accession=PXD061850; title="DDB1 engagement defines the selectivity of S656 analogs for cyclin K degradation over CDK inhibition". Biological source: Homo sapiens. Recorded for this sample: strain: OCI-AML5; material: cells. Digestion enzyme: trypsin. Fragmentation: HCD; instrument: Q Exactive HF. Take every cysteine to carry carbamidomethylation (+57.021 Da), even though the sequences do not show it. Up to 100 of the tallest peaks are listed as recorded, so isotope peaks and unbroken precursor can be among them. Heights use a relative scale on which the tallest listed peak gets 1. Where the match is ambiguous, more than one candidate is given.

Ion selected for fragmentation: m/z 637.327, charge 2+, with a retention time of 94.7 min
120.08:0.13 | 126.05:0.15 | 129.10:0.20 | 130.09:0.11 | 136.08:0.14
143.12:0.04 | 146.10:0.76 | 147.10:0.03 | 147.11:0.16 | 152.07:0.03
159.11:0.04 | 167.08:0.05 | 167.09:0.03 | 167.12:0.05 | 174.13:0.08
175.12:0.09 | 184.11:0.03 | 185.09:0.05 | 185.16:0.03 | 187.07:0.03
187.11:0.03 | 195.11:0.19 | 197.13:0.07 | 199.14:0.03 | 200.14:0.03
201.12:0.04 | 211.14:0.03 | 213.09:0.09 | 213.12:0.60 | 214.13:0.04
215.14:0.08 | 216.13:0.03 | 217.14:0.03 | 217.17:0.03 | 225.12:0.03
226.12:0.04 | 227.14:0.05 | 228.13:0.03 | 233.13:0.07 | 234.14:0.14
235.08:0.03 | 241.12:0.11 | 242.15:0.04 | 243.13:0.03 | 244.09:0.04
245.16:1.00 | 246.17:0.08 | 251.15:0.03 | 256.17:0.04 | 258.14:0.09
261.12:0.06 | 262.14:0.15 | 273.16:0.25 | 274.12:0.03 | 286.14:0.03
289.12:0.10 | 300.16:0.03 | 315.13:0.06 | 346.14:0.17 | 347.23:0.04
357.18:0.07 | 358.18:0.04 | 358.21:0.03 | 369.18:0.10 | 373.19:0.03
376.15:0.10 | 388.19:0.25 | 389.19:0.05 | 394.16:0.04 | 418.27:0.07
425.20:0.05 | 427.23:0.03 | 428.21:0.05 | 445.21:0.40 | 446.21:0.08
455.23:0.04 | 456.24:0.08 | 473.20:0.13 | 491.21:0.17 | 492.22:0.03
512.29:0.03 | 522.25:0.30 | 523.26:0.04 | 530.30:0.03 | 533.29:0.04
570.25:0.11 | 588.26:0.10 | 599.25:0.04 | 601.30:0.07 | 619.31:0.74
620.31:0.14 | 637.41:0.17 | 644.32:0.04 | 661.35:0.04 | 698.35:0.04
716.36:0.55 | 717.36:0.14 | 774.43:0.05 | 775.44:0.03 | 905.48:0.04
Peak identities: 147.11 y1 +K, 234.14 y2 +S, 347.23 y3 +I, 418.27 y4 +A, 533.29 y5 +D, 661.35 y6 +Q, 774.43 y7 +L, 905.48 y8 +M, 241.12 b2 +[Delta:H(2)C(2)]-DV, 369.18 b3 +Q, 129.10 y1-18, 130.09 y1-17, 216.13 y2-18, 258.14 y5-18(2+), 644.32 y6-17, 213.12 a2, 214.13 a2 iso1, 775.44 y7 iso1
Rank 1: [Delta:H(2)C(2)]-DVQMLQDAISK
Assignment confidence: 0.70
Precursor neutral mass: 1272.639 Da